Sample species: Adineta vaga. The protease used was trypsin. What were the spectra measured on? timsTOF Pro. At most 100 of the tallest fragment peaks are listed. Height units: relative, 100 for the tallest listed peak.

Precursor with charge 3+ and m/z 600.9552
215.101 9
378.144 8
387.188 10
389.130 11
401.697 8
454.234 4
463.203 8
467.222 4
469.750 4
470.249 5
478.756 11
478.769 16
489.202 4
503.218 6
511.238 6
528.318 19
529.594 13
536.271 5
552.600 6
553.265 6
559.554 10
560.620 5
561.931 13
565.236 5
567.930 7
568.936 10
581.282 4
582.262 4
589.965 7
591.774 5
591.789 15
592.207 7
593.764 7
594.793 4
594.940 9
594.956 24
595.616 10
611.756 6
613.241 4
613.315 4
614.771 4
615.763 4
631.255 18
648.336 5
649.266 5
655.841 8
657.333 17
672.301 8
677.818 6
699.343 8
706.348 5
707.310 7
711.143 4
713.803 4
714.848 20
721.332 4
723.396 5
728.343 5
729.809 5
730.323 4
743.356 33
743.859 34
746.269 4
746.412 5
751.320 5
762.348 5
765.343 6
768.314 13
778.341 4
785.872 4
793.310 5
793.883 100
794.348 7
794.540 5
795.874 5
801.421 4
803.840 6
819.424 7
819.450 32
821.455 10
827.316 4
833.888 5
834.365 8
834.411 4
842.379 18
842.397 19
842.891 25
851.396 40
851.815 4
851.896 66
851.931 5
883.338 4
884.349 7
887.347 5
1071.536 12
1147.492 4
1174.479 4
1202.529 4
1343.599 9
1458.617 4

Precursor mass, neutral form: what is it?
It comes to 1799.844 Da, via (m/z − 1.00728) × 3.

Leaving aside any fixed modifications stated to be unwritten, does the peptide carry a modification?
No reportable modification.

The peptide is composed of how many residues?
The peptide is 17 residues long.

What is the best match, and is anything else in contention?
#1 VDTGDIEDHPGHGNLPK - very high, 99%

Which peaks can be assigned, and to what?
528.318 → y5
819.450 → y8
478.756 → y9++
1071.536 → y10
536.271 → y10++
657.333 → y12++
714.848 → y13++
743.356 → y14++
793.883 → y15++
529.594 → y15+++
851.396 → y16++
567.930 → y16+++
215.101 → b2
730.323 → b7
470.249 → y9-NH3++
591.789 → y11-H2O++
842.397 → y16-H2O++
842.891 → y16-NH3++
713.803 → b14-H2O++
594.956 → p-H2O+++
387.188 → TGDI internal
389.130 → DTGD internal
463.203 → PGHGN internal
743.859 → y14++ 13C
851.896 → y16++ 13C